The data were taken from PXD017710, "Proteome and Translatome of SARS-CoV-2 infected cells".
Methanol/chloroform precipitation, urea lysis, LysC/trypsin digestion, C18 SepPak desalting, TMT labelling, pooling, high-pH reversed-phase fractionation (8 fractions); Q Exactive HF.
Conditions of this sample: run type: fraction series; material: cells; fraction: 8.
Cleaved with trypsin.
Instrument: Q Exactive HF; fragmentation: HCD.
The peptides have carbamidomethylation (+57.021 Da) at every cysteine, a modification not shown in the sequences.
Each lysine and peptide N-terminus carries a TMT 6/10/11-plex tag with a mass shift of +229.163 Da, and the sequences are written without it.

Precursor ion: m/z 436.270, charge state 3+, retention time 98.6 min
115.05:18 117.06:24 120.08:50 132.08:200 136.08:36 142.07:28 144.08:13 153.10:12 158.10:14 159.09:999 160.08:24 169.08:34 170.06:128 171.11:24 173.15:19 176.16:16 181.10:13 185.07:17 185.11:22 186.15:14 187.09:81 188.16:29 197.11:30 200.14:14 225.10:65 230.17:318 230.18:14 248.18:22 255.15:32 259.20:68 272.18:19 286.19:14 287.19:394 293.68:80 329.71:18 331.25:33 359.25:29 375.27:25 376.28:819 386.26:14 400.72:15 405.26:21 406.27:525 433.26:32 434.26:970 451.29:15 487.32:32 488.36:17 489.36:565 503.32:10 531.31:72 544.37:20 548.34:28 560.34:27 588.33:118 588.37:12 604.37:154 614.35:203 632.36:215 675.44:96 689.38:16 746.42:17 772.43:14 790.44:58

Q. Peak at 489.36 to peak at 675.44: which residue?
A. The observed gap, 186.08, agrees with the residue mass of tryptophan (W), 186.08.

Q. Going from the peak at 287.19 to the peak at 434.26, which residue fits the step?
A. The residue mass of phenylalanine (F) is 147.07, which matches the gap of 147.07.

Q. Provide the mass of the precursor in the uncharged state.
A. 1305.788 Da, from (m/z − 1.00728) × 3.

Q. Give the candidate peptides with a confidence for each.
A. GFPTWLK (confidence 0.99)

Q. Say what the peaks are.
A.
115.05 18 unknown
117.06 24 unknown
120.08 50 imm(F)
132.08 200 unknown
136.08 36 unknown
142.07 28 unknown
144.08 13 unknown
153.10 12 unknown
158.10 14 unknown
159.09 999 imm(W)
160.08 24 unknown
169.08 34 unknown
170.06 128 unknown
171.11 24 unknown
173.15 19 unknown
176.16 16 unknown
181.10 13 unknown
185.07 17 unknown
185.11 22 unknown
186.15 14 unknown
187.09 81 unknown
188.16 29 unknown
197.11 30 unknown
200.14 14 unknown
225.10 65 unknown
230.17 318 intact tag
230.18 14 unknown
248.18 22 unknown
255.15 32 unknown
259.20 68 a1
272.18 19 unknown
286.19 14 unknown
287.19 394 b1
293.68 80 unknown
329.71 18 y3-NH3++
331.25 33 unknown
359.25 29 y1-NH3
375.27 25 unknown
376.28 819 y1
386.26 14 unknown
400.72 15 unknown
405.26 21 unknown
406.27 525 a2
433.26 32 unknown
434.26 970 b2
451.29 15 unknown
487.32 32 unknown
488.36 17 unknown
489.36 565 y2
503.32 10 a3
531.31 72 b3
544.37 20 unknown
548.34 28 unknown
560.34 27 unknown
588.33 118 unknown
588.37 12 unknown
604.37 154 a4
614.35 203 b4-H2O
632.36 215 b4
675.44 96 y3
689.38 16 unknown
746.42 17 unknown
772.43 14 unknown
790.44 58 unknown

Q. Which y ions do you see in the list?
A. y1, y2 and y3.

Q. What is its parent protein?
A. Ezrin (EZR, P15311), residues 54 to 60.

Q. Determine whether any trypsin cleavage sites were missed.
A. The peptide contains none.

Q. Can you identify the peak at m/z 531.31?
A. m/z 531.31 is identified as b3, representing the first 3 residues (GFP), charge 1+.